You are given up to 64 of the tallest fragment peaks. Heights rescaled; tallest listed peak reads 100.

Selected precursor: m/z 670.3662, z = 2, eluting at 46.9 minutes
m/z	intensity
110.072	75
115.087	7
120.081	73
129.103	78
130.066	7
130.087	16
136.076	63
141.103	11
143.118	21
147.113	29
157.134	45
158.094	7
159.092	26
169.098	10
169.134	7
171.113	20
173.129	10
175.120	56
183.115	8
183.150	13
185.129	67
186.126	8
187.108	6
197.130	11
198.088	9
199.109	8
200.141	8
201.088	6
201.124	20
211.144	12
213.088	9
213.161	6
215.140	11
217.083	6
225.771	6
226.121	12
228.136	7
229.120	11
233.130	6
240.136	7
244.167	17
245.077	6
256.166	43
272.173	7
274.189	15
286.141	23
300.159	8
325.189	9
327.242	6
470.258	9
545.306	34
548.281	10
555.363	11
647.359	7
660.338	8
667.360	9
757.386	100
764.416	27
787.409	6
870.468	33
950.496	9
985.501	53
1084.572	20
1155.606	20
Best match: ALAVDLPDAAEVR, near certain, 99%
Modified residues: none; Formula: C58H98N16O20; Intensity explained: 41%; Bonds covered: 9 of 12; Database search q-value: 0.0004
Peaks accounted for:
110.072	75	unknown
115.087	7	unknown
120.081	73	unknown
129.103	78	unknown
130.066	7	unknown
130.087	16	unknown
136.076	63	unknown
141.103	11	unknown
143.118	21	unknown
147.113	29	unknown
157.134	45	a_2
158.094	7	y_1-NH3
159.092	26	unknown
169.098	10	unknown
169.134	7	unknown
171.113	20	unknown
173.129	10	unknown
175.120	56	y_1
183.115	8	unknown
183.150	13	unknown
185.129	67	b_2
186.126	8	unknown
187.108	6	unknown
197.130	11	unknown
198.088	9	unknown
199.109	8	unknown
200.141	8	unknown
201.088	6	unknown
201.124	20	unknown
211.144	12	unknown
213.088	9	unknown
213.161	6	unknown
215.140	11	unknown
217.083	6	unknown
225.771	6	unknown
226.121	12	unknown
228.136	7	unknown
229.120	11	unknown
233.130	6	unknown
240.136	7	unknown
244.167	17	unknown
245.077	6	unknown
256.166	43	b_3
272.173	7	unknown
274.189	15	y_2
286.141	23	int. AVD
300.159	8	int. AEV
325.189	9	unknown
327.242	6	unknown
470.258	9	b_5
545.306	34	y_5
548.281	10	unknown
555.363	11	unknown
647.359	7	unknown
660.338	8	y_6
667.360	9	unknown
757.386	100	y_7
764.416	27	unknown
787.409	6	unknown
870.468	33	y_8
950.496	9	unknown
985.501	53	y_9
1084.572	20	y_10
1155.606	20	y_11

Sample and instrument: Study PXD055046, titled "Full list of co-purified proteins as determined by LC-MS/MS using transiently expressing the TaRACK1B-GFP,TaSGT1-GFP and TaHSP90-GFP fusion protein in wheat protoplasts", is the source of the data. Species sampled: Triticum aestivum. Recorded for this sample: material: protoplasts; genotype: transient expression of TaSGT1-GFP; treatment: bait TaSGT1-GFP; time: 16 h after transfection; extract: immunoprecipitation eluate. Protease used: trypsin. Peptide fragmentation: HCD.